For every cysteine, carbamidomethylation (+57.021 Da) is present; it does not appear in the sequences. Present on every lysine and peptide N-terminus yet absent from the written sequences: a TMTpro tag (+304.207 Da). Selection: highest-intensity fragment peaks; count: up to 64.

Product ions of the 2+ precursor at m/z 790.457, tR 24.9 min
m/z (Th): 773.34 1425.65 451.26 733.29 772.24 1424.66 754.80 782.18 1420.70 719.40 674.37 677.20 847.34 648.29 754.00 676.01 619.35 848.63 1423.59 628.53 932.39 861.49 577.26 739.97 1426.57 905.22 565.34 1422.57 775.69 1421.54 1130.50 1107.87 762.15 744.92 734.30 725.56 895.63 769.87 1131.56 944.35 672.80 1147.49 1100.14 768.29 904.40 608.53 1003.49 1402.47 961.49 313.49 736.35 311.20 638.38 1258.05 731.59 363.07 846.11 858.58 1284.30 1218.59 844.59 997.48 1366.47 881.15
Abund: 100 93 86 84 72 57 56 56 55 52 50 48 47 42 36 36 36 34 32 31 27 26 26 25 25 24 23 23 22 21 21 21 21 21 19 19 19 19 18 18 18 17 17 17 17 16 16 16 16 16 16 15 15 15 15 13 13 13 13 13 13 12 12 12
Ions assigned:
451.26 → y1
619.35 → y3
733.29 → y5
861.49 → y6
932.39 → y7
1003.49 → y8
1218.59 → y10
577.26 → b3
648.29 → b4
719.40 → b5
847.34 → b6
904.40 → b7
961.49 → b8
944.35 → b8-NH3
734.30 → y5 isotope
Leading candidate: GSQAAQGGPAK
Est. probability: 99%
Mods: only the fixed ones; Monoisotopic mass: 1578.8975 Da; Intensity explained: 28%; Cleavages seen: 8 of 10; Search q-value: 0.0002

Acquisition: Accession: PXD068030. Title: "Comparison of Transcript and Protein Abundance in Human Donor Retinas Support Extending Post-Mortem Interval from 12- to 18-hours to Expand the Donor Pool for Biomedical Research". Biological source: Homo sapiens. Proteins were cut into peptides with trypsin. Acquired on Orbitrap Eclipse with CID. MS2 resolution: low (0.5 m/z tolerance).